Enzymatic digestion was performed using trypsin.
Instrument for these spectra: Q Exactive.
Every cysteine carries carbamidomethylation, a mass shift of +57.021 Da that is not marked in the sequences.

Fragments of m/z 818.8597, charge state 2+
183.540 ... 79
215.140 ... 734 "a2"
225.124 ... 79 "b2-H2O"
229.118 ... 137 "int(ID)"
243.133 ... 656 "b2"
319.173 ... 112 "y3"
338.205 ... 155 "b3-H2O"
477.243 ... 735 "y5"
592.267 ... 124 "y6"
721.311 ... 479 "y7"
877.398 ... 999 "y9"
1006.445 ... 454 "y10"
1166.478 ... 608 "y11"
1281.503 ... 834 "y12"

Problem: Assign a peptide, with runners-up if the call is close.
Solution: ELIDCEGVEDGTGSR
Match confidence: 0.99
Next best: none